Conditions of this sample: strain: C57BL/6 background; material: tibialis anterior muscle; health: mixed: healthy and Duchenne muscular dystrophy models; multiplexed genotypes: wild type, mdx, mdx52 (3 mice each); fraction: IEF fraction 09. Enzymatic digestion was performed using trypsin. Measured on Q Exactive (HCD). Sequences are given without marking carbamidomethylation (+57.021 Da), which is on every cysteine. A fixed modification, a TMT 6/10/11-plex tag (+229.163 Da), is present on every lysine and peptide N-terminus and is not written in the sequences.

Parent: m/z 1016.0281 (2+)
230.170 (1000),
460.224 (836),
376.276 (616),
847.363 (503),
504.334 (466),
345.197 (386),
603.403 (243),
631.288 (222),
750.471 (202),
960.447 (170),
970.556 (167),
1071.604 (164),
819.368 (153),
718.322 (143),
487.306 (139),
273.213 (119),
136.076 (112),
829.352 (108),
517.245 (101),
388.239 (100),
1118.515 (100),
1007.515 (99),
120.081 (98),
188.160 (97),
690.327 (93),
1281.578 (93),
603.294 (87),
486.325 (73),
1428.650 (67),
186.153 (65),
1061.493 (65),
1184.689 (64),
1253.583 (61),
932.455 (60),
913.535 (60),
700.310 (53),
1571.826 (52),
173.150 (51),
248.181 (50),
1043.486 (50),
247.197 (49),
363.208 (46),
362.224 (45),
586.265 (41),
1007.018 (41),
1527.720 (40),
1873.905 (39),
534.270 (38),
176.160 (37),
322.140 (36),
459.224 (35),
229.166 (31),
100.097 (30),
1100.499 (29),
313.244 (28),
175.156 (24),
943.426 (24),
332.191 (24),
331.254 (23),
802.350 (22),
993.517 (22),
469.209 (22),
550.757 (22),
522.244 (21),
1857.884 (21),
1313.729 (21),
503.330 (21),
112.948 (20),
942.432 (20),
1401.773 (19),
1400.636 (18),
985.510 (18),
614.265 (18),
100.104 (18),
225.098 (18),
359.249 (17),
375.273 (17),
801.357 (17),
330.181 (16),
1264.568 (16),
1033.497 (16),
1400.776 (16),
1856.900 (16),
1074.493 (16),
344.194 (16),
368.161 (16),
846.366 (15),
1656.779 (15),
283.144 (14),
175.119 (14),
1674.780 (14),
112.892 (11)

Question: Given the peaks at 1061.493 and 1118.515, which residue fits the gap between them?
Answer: Gap of 57.022 observed, consistent with residue mass 57.021 for glycine (G).

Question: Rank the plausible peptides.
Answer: DDGNSEITGYFVQK
Assignment confidence: 99%

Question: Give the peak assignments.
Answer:
imm. F: 120.081
imm. Y: 136.076
whole tag: 230.170
internal TGY: 322.140
b1: 345.197
y1-NH3: 359.249
internal GYF: 368.161
y1: 376.276
b2: 460.224
internal TGYF: 469.209
y2-H2O: 486.325
y2-NH3: 487.306
y2: 504.334
b3: 517.245
a4: 603.294
y3: 603.403
b4-NH3: 614.265
b4: 631.288
a5: 690.327
b5-H2O: 700.310
b5: 718.322
y4: 750.471
a6: 819.368
b6-H2O: 829.352
b6: 847.363
y5: 913.535
a7: 932.455
b7-H2O: 942.432
b7-NH3: 943.426
b7: 960.447
y6: 970.556
precursor-H2O++: 1007.018
precursor-NH3++: 1007.515
a8: 1033.497
b8-H2O: 1043.486
b8: 1061.493
y7: 1071.604
b9-H2O: 1100.499
b9: 1118.515
y8: 1184.689
a10: 1253.583
b10: 1281.578
y9: 1313.729
b11: 1428.650
b12: 1527.720
y12: 1571.826

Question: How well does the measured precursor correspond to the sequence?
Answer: The calculated m/z is 1016.0254, so the error is +2.7 ppm.